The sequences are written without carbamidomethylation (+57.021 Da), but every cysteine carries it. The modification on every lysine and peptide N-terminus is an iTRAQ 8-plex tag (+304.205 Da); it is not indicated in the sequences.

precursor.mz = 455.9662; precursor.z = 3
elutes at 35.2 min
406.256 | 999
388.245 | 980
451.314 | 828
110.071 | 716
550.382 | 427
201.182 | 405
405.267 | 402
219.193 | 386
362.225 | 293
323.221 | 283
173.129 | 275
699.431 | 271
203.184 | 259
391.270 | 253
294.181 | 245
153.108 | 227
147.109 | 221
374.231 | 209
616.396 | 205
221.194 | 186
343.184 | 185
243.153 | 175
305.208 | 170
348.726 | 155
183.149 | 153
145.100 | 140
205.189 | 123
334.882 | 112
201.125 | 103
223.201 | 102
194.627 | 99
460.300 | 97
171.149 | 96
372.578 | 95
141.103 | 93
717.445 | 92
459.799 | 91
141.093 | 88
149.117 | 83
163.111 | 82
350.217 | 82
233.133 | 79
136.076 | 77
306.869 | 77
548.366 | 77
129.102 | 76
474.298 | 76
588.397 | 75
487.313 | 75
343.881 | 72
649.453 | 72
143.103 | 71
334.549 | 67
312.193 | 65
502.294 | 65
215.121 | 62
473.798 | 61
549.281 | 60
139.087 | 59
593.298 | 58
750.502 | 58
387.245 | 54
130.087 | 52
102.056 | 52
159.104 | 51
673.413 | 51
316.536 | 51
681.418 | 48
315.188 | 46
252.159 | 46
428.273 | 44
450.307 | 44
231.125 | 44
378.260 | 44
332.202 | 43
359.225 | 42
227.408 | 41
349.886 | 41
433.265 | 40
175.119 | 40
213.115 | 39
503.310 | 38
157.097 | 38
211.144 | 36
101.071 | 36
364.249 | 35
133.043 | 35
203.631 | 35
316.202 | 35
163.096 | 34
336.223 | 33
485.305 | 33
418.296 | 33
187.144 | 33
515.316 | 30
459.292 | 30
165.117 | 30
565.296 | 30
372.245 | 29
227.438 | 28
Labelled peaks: 294.181 = internal PIT-H2O; 312.193 = internal PIT; 378.260 = a1; 406.256 = b1; 451.314 = y1; 485.305 = b2-H2O; 503.310 = b2; 550.382 = y2; 588.397 = a3; 616.396 = b3; 649.453 = y3; 699.431 = b4-H2O; 717.445 = b4; 750.502 = y4
Peptide: TPITVVK (0.99)
Modifications: only the fixed ones
Molecular formula: C49[13C]14H112N14[15N]2O16
Monoisotopic mass: 1364.8853 Da
Error: -6.2 ppm
Explained intensity: 26%
Cleavages seen: 6 of 6
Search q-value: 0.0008
Residues the ladder does not order: none

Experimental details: The analysed material came from Capra hircus. Digestion enzyme: trypsin. Instrument: Q Exactive HF.